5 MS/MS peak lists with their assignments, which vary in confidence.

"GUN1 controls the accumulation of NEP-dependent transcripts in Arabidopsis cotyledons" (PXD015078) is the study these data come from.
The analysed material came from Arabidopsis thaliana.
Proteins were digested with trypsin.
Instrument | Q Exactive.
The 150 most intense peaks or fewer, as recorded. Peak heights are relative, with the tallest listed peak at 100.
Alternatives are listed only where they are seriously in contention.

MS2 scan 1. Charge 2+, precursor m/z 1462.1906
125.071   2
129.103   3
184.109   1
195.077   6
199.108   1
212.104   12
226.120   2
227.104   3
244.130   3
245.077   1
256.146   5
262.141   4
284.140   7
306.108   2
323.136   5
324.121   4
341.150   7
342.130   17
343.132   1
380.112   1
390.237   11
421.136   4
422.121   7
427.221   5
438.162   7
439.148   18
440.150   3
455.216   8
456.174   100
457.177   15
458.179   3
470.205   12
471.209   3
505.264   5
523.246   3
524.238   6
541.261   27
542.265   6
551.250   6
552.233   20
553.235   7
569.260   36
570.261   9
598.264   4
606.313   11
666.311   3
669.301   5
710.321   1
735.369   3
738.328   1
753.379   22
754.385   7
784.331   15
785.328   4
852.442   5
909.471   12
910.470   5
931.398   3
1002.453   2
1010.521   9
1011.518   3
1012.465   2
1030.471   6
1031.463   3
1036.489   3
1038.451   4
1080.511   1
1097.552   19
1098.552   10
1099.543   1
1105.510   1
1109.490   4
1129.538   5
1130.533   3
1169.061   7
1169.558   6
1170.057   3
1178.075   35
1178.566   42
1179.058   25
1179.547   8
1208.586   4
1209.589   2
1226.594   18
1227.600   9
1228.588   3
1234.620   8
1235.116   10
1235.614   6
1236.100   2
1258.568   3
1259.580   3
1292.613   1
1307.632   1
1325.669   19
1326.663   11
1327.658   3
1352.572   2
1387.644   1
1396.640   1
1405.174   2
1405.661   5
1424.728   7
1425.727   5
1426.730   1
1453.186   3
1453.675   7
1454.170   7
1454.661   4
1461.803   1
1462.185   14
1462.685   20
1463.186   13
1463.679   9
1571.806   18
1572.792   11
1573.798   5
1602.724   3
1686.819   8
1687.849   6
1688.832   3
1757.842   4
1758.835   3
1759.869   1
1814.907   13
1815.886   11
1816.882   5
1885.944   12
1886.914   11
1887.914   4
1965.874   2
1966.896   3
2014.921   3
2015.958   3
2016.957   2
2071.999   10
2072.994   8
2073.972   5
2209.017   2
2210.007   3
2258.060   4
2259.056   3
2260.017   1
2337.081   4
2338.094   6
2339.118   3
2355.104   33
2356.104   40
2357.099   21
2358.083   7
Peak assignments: {"456.174": "b4", "2356.104": "y22+i", "569.260": "b5", "1178.075": "y22(2+)", "2355.104": "y22", "541.261": "a5", "753.379": "y6", "2357.099": "y22+2i", "1462.685": "parent(2+)+i", "552.233": "b5-17", "1097.552": "y10", "1325.669": "y12", "439.148": "b4-17", "1226.594": "y11", "1571.806": "y14", "342.130": "int(PED)", "457.177": "b4+i", "1462.185": "parent(2+)", "1814.907": "y17", "1463.186": "parent(2+)+2i", "212.104": "b2", "909.471": "y8", "1885.944": "y18", "470.205": "int(PWGE)", "606.313": "y5", "390.237": "y3", "1326.663": "y12+i", "1235.116": "y23(2+)+i", "2071.999": "y20", "1098.552": "y10+i", "1010.521": "y9", "1227.600": "y11+i", "1463.679": "parent(2+)+3i", "570.261": "b5+i", "1686.819": "y15", "2072.994": "y20+i", "455.216": "int(PEDI)", "1234.620": "y23(2+)", "1453.675": "parent-17(2+)", "438.162": "b4-18", "1454.170": "parent-17(2+)+i", "754.385": "y6+i", "341.150": "b3", "1424.728": "y13", "284.140": "int(PW)", "2358.083": "y22+3i", "553.235": "b5-17+i", "1169.061": "y22-18(2+)", "542.265": "a5+i", "1169.558": "y22-18(2+)+i", "195.077": "b2-17", "2338.094": "y22-18+i", "1235.614": "y23(2+)+2i", "551.250": "b5-18", "1129.538": "y21(2+)", "1425.727": "y13+i", "505.264": "y4", "910.470": "y8+i", "256.146": "int(PW-28)", "323.136": "b3-18", "852.442": "y7", "1038.451": "b9", "1208.586": "y11-18", "1454.661": "parent-17(2+)+2i", "262.141": "y2", "324.121": "b3-17", "598.264": "int(PWGEAG)", "2337.081": "y22-18", "1109.490": "b10", "1757.842": "y16", "2258.060": "y21", "1036.489": "y20(2+)", "1011.518": "y9+i", "1758.835": "y16+i", "1170.057": "y22-18(2+)+2i", "2259.056": "y21+i", "666.311": "b6", "227.104": "int(PE)", "458.179": "b4+2i", "2014.921": "b19", "1327.658": "y12+2i", "244.130": "y2-18", "440.150": "b4-17+i", "1453.186": "parent-18(2+)", "735.369": "y6-18", "129.103": "y1-18", "471.209": "int(PWGE)+i", "1405.174": "y26(2+)", "1209.589": "y11-18+i", "1352.572": "b13", "1080.511": "y10-17", "343.132": "int(PED)+i", "184.109": "a2", "1426.730": "y13+2i", "245.077": "int(ED)", "1396.640": "y26-17(2+)", "1307.632": "y12-18", "199.108": "int(PE-28)"}
Hits:
* NPEDIPWGEAGADFVVESTGVFTDKDK 99%
PTMs: none

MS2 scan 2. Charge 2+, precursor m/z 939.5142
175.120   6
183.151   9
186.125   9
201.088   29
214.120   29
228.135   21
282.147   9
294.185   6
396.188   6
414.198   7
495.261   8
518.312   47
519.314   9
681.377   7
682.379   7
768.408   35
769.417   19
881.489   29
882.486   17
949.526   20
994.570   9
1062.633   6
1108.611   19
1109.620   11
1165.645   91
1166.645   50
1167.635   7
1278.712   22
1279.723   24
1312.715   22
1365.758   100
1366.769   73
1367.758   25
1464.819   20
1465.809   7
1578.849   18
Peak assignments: {"1365.758": "y12", "1165.645": "y10", "1366.769": "y12+i", "1166.645": "y10+i", "518.312": "y4", "768.408": "y6", "201.088": "b2", "881.489": "y7", "214.120": "int(VN)", "1279.723": "y11+i", "1278.712": "y11", "228.135": "int(NL)", "1464.819": "y13", "769.417": "y6+i", "1108.611": "y9", "1578.849": "y14", "882.486": "y7+i", "1109.620": "y9+i", "994.570": "y8", "186.125": "int(VN-28)", "282.147": "b3-18", "519.314": "y4+i", "495.261": "b5-18", "681.377": "y5", "414.198": "b4", "175.120": "y1", "396.188": "b4-18"}
Hits:
* EAVNVSLGNLLSYPFVR 99%
PTMs: none

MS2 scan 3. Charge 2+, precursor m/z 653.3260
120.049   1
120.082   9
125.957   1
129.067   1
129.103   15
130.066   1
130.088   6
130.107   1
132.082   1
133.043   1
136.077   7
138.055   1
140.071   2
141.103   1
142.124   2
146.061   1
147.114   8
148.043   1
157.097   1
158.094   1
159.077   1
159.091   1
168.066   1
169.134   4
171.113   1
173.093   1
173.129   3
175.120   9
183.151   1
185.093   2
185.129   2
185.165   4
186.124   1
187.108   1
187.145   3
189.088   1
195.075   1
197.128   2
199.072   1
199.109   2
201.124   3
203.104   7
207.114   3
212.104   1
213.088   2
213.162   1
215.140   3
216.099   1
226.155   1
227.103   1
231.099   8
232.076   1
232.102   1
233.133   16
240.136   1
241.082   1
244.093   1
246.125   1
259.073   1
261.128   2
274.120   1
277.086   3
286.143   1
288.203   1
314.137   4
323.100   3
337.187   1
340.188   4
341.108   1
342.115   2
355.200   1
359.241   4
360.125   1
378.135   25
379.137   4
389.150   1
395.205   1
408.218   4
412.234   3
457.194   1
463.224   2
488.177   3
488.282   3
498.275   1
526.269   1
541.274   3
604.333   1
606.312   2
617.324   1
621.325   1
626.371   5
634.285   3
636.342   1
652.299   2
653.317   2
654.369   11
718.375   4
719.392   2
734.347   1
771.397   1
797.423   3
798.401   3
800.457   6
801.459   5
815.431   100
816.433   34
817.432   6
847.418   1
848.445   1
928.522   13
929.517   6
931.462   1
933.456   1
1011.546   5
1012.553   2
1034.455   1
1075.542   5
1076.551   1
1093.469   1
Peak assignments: {"815.431": "y7", "816.433": "y7+i", "378.135": "b3", "233.133": "int(M[+15.9949]I-28)", "928.522": "y8", "175.120": "y1", "231.099": "b2", "203.104": "a2", "817.432": "y7+2i", "929.517": "y8+i", "1011.546": "y9-64", "1075.542": "y9", "379.137": "b3+i", "718.375": "y6", "408.218": "y7(2+)", "359.241": "y3", "314.137": "b3-64", "488.282": "y4", "798.401": "y7-17", "277.086": "int(EM[+15.9949])", "797.423": "y7-18", "261.128": "int(M[+15.9949]I)", "213.088": "b2-18", "1012.553": "y9-64+i", "185.129": "int(AL)", "199.109": "int(PT)", "360.125": "b3-18", "457.194": "int(PTEE)", "171.113": "int(PT-28)", "617.324": "y5", "158.094": "y1-17", "288.203": "y2", "1076.551": "y9+i", "259.073": "int(EM[+15.9949]-18)", "232.102": "b2+i", "621.325": "parent-64(2+)"}
Hits:
* TEM[+15.9949]IPTEEALR 99%
PTMs: oxidation on M3

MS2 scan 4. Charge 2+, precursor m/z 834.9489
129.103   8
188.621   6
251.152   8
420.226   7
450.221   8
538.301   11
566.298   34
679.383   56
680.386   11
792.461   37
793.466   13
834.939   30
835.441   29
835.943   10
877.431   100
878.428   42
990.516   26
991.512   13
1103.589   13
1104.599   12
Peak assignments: {"877.431": "y9", "679.383": "b6", "878.428": "y9+i", "792.461": "b7", "566.298": "b5", "990.516": "y10", "1103.589": "y11", "991.512": "y10+i", "793.466": "b7+i", "1104.599": "y11+i", "538.301": "a5", "680.386": "b6+i", "450.221": "y4", "251.152": "int(HL)", "129.103": "y1-18"}
Hits:
* LLDSHLIPSATASESK 90%
PTMs: none; Protein match: 14-3-3-like protein G-BOX factor 14 kappa (GRF8, P48348); Position in protein: 109-124

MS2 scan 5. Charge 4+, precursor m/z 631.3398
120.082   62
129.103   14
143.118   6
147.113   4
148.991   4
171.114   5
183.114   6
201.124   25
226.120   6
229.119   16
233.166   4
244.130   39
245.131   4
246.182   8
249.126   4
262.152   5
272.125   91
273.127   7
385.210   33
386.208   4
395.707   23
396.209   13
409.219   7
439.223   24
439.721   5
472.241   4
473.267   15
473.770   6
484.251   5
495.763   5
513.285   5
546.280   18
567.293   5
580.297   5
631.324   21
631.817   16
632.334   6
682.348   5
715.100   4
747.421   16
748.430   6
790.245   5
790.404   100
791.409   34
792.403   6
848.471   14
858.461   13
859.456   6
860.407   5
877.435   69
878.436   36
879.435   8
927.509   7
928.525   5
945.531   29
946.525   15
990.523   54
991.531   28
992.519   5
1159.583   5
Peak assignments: {"120.082": "immonium F", "945.531": "y9", "201.124": "a2", "229.119": "b2", "747.421": "y7", "473.267": "y9(2+)", "848.471": "y8", "129.103": "y1-18", "246.182": "y2", "927.509": "y9-18", "748.430": "y7+i", "473.770": "y9(2+)+i", "1159.583": "b11", "580.297": "b11(2+)", "147.113": "y1"}
Hits:
* VETGMIKPGM[+15.9949]VVTFAPTGLTTEVK 45%
* VETGM[+15.9949]IKPGMVVTFAPTGLTTEVK 45%